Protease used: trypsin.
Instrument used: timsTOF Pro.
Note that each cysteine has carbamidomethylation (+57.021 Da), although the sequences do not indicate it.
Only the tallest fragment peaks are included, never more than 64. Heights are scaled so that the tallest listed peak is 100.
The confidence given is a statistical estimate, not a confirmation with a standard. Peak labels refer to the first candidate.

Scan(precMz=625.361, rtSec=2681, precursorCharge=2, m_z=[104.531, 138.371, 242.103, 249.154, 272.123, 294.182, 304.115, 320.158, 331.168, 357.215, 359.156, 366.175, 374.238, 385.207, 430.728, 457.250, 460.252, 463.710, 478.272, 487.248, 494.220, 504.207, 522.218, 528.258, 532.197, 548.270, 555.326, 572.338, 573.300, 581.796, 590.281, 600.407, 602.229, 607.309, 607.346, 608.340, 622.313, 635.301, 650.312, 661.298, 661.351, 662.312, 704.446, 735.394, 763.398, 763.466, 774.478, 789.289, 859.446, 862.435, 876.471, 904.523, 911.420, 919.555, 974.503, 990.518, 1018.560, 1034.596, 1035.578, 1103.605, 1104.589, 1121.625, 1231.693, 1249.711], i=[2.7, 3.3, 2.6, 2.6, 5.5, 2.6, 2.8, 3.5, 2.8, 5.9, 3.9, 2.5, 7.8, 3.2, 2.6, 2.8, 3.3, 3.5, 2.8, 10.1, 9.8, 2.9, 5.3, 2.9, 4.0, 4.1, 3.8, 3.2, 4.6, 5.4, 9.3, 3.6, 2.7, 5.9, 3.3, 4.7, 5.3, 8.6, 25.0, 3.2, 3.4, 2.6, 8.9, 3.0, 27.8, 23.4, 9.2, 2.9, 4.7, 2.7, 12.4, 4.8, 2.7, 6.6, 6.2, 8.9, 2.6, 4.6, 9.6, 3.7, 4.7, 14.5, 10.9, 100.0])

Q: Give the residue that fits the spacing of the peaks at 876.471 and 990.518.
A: Between the peaks lies a gap of 114.047, matching asparagine (N), for which the residue mass is 114.043.

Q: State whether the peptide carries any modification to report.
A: No reportable modification.

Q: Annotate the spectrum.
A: {"y3": 374.238, "y5": 600.407, "y6": 763.466, "y8": 919.555, "y9": 1034.596, "y10": 1121.625, "b5": 487.248, "b6": 650.312, "b7": 763.398, "b8": 876.471, "b9": 990.518, "b10": 1103.605, "y3-NH3": 357.215, "y10-NH3": 1104.589, "b8-NH3": 859.446, "a6": 622.313, "precursor": 1249.711, "int(DGV)": 272.123, "int(GVY)": 320.158, "int(SDGV)": 359.156}

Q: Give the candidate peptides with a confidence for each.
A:
1) KSDGVYIINLK - 0.99

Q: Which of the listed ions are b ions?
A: b5, b6, b7, b8, b9 and b10.

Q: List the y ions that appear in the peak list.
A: y3, y5, y6, y8, y9 and y10.